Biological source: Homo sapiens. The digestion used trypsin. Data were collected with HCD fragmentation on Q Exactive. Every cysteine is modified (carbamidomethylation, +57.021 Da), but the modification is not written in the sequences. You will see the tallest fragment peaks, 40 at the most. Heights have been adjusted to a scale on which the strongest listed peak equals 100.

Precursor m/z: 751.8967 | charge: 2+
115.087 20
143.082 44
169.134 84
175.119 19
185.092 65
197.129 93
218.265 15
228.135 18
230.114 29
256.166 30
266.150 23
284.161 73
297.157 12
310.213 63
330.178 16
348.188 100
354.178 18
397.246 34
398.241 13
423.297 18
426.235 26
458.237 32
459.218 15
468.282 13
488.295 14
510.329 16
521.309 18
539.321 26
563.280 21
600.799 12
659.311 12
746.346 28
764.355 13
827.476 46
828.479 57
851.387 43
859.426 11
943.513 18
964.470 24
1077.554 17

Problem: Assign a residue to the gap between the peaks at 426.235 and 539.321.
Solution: Between the peaks lies a gap of 113.086, matching leucine or isoleucine (L/I), for which the residue mass is 113.084.

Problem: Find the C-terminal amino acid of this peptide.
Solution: S (serine).

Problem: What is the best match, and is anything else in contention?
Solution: AASPVLLSSNSQK(+114.04)S
Certainty: 0.99

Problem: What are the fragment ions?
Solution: 348.19 = y2 | 284.16 = int. SPV | 310.21 = int. PVL | 143.08 = b2 | 851.39 = y7 | 397.25 = int. SPVL | 458.24 = y3-H2O | 230.11 = b3 | 746.35 = y6-H2O | 539.32 = b6 | 426.24 = b5 | 964.47 = y8 | 266.15 = int. SPV-H2O | 563.28 = y4 | 115.09 = a2 | 423.30 = int. PVLL | 521.31 = b6-H2O | 1077.55 = y9 | 510.33 = int. PVLLS | 330.18 = y2-H2O | 459.22 = y3-NH3 | 398.24 = a5 | 764.36 = y6 | 659.31 = y5-H2O

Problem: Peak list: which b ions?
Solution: b2, b3, b5 and b6.

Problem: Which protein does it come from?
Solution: ETS domain-containing protein Elk-3 (ELK3, P41970), residues 394 to 407.